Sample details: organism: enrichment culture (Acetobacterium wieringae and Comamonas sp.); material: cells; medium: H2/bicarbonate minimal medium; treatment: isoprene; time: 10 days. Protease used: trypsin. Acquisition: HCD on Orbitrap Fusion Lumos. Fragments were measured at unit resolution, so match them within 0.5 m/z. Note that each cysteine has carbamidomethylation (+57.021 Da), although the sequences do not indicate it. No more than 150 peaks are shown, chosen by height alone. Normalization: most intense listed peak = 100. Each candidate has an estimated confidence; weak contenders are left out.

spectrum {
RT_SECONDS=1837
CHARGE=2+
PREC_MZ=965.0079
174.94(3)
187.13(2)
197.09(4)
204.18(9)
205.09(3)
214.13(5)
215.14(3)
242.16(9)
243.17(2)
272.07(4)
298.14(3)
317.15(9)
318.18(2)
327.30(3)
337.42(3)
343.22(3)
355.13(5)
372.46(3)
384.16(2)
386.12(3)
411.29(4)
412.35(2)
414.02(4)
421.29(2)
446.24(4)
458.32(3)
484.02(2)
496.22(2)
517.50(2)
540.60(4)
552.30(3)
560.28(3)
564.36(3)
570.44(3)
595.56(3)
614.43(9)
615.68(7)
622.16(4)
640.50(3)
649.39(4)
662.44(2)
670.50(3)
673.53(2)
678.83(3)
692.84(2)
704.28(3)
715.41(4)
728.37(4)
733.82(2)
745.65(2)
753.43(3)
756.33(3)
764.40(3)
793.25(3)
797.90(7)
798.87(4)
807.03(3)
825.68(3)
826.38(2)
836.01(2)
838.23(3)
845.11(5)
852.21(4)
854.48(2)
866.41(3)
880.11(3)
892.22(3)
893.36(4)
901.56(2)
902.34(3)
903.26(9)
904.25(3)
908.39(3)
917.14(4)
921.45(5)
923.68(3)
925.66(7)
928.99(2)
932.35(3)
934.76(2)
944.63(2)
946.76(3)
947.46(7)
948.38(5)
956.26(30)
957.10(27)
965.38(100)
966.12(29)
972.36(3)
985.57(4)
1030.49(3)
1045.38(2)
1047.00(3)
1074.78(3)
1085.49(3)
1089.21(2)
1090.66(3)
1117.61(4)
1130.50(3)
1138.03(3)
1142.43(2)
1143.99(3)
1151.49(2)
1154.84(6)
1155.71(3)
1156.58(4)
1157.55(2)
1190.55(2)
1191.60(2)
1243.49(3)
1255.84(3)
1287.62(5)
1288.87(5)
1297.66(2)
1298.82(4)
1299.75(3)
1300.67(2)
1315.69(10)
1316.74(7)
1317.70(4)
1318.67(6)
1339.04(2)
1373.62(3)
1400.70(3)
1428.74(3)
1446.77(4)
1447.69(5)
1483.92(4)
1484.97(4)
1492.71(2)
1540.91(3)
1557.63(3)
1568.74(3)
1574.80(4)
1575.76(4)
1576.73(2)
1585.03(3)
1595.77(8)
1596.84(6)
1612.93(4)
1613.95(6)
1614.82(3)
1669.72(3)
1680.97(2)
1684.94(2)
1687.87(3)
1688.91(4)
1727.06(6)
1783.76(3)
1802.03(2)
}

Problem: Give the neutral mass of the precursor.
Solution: 1928.001 Da, calculated as (m/z − 1.00728) × 2.

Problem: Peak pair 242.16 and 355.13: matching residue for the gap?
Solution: That is a gap of 112.97, so it matches leucine or isoleucine (L/I) (residue mass 113.08).

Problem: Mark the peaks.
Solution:
| m/z | ion |
|---|---|
| 187.13 | y2-NH3 |
| 204.18 | y2 |
| 214.13 | a2 |
| 242.16 | b2 |
| 317.15 | y3 |
| 327.30 | a3 |
| 355.13 | b3 |
| 446.24 | y4 |
| 517.50 | y5 |
| 614.43 | y6 |
| 715.41 | y7 |
| 956.26 | prec-H2O^2 |
| 1117.61 | b9 |
| 1154.84 | y11 |
| 1155.71 | y11 M+1 |
| 1297.66 | b11-H2O |
| 1315.69 | b11 |
| 1316.74 | b11 M+1 |
| 1428.74 | y13-H2O |
| 1446.77 | y13 |
| 1483.92 | b13 |
| 1484.97 | b13 M+1 |
| 1574.80 | y14 |
| 1575.76 | y14 M+1 |
| 1595.77 | b14-NH3 |
| 1596.84 | b14-NH3 M+1 |
| 1612.93 | b14 |
| 1687.87 | y15 |

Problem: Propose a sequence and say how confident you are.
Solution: QLLQEYGREPTPAEIGK, probability 98%

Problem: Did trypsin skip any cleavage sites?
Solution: 1 in total, after R8.

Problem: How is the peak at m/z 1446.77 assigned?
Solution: The signal at m/z 1446.77 is annotated y13: the last 13 residues (EYGREPTPAEIGK), charge 1+.

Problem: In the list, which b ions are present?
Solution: b2, b3, b9, b11, b13 and b14.

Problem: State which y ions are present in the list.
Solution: y2, y3, y4, y5, y6, y7, y11, y13, y14 and y15.